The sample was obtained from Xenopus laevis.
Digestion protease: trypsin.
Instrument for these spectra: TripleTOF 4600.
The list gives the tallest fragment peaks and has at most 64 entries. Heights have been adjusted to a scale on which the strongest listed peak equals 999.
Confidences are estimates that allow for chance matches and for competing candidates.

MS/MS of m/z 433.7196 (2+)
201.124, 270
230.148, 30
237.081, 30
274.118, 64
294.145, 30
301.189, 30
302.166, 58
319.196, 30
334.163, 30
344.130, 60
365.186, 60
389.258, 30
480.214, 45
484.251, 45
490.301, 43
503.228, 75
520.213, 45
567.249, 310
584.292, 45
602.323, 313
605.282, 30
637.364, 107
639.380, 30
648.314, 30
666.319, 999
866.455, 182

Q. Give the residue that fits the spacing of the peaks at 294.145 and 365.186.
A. The difference is 71.041, which corresponds to alanine (A), residue mass 71.037.

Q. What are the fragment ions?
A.
666.319 y6
567.249 y5
201.124 b2
365.186 y3
480.214 y4
294.145 y2
301.189 y3-CH4SO
648.314 y6-H2O

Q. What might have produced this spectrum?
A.
  SIVSDAM(ox)K	0.99

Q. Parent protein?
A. Large ribosomal subunit protein mL62 (mrpl58.S, A0A974BU48), residues 137 to 144; number of other genes with the same peptide: 2.

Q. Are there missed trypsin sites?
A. None.

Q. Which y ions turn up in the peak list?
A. y2, y3, y4, y5 and y6.

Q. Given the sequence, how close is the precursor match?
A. m/z calculated: 433.7180. Resulting error: +3.6 ppm.